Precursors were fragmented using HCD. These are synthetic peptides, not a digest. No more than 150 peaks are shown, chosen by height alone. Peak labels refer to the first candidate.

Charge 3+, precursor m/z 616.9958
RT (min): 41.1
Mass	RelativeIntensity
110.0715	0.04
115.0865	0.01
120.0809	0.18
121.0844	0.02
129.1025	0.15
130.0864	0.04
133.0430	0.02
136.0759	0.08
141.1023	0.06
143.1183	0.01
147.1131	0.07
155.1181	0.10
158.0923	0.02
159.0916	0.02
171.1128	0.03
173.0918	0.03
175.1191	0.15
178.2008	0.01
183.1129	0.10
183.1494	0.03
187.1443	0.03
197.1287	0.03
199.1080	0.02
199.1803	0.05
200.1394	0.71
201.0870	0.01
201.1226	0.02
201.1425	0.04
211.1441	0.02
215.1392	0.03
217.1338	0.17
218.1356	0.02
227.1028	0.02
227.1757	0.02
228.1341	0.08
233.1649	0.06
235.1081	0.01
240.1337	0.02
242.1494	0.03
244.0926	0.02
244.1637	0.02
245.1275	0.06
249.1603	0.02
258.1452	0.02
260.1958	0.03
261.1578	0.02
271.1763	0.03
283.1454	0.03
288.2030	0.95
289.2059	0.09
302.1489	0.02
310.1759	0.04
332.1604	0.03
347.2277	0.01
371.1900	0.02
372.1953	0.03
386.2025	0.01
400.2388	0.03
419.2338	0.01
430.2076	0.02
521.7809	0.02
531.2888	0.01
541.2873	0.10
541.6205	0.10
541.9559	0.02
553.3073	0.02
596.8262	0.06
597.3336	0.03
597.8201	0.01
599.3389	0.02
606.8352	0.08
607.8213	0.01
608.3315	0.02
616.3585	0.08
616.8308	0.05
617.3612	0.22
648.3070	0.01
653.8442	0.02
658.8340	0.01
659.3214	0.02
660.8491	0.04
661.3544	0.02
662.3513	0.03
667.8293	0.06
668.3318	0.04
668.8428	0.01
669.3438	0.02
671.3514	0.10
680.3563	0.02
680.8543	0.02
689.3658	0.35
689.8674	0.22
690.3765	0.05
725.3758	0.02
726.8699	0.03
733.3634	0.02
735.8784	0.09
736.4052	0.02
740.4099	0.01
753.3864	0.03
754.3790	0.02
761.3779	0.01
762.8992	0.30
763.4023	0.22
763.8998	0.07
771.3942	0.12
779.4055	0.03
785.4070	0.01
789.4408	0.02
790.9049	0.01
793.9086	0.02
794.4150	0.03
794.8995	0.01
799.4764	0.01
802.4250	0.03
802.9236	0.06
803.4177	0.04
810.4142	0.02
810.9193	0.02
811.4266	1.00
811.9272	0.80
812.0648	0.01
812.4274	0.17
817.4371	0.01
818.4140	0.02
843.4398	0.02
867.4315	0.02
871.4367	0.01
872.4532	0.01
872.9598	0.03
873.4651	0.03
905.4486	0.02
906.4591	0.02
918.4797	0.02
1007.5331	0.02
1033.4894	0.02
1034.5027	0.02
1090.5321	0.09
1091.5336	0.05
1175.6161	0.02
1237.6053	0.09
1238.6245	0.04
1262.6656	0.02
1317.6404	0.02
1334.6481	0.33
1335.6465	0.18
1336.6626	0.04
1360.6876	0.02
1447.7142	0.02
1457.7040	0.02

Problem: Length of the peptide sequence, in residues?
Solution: A total of 16 residues.

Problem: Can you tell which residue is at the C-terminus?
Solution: Arginine (R).

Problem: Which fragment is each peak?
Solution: 811.4266 (y14 2+), 288.2030 (y2), 811.9272 (y14 2+ iso1), 200.1394 (a2), 689.3658 (y12 2+), 762.8992 (y13 2+), 763.4023 (y13 2+ iso1), 689.8674 (y12 2+ iso1), 120.0809 (Imm-F), 812.4274 (y14 2+ iso2), 217.1338 (internal PF-CO), 175.1191 (y1), 541.6205 (y14 3+ iso1), 541.2873 (y14 3+), 289.2059 (y2 iso1), 228.1341 (b2), 763.8998 (y13 2+ iso2), 245.1275 (internal PF), 802.9236 (y14-H2O 2+ iso1), 596.8262 (y10 2+), 201.1425 (a2 iso1), 660.8491 (y11 2+), 779.4055 (y6), 802.4250 (y14-H2O 2+), 597.3336 (y10 2+ iso1), 271.1763 (y2-NH3), 183.1494 (internal IP-CO), 171.1128 (internal AV), 302.1489 (internal PFG), 218.1356 (internal PF-CO iso1), 754.3790 (y13-NH3 2+), 918.4797 (y7-NH3), 430.2076 (internal PFGQ), 121.0844 (Imm-F iso1), 244.0926 (internal QD), 158.0923 (y1-NH3), 211.1441 (internal IP), 1360.6876 (y12-NH3), 1175.6161 (y10-NH3), 240.1337 (internal SAV-H2O), 680.3563 (y12-H2O 2+), 661.3544 (y11 2+ iso1), 680.8543 (y12-H2O 2+ iso1), 258.1452 (internal SAV), 541.9559 (y14 3+ iso2), 553.3073 (y9 2+), 143.1183 (internal AV-CO), 531.2888 (y4), 386.2025 (y3-NH3)

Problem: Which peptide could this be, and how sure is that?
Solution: NIPFGQSAVRFTQDIR (very high, 99%)